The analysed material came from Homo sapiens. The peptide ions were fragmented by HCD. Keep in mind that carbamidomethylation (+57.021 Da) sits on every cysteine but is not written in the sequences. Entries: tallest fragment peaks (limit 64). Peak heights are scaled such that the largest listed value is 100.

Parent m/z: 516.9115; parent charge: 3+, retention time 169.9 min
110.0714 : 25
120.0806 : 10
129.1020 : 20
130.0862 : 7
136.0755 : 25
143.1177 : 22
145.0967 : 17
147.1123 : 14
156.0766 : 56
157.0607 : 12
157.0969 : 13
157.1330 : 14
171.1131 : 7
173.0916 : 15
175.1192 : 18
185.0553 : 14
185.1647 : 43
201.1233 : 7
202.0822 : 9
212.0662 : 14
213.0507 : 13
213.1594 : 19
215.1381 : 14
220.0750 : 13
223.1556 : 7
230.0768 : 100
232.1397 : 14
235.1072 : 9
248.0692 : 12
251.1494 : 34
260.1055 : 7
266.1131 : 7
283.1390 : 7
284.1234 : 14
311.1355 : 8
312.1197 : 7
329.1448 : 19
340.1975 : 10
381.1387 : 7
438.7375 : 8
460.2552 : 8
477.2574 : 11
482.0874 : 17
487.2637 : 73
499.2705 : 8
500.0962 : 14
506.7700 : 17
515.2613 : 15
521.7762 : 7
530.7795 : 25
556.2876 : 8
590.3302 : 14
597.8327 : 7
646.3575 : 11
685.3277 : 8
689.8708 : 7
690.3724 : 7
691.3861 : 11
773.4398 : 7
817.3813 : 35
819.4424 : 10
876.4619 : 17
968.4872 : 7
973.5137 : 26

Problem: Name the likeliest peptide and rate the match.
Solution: DNVCSPGGATIHALH
ID confidence: confident, 99%

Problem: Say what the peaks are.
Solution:
imm(H)	110.0714
internal-AT-CO	145.0967
y1	156.0766
internal-AT	173.0916
a2	202.0822
b2-H2O	212.0662
b2-NH3	213.0507
internal-TI	215.1381
internal-CS-CO	220.0750
b2	230.0768
internal-CS	248.0692
y2-H2O	251.1494
internal-VC	260.1055
internal-PGGA	283.1390
b3-H2O	311.1355
b3-NH3	312.1197
b3	329.1448
y3	340.1975
y9++	438.7375
y4	477.2574
y10++	487.2637
y11-H2O++	521.7762
y11++	530.7795
y6	691.3861
y8	819.4424
y9	876.4619
y10	973.5137

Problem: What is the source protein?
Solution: Pyrroline-5-carboxylate reductase 2 (PYCR2, Q96C36), residues 229 to 243.

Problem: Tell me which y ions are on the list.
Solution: y1, y3, y4, y6, y8, y9, y10 and y11.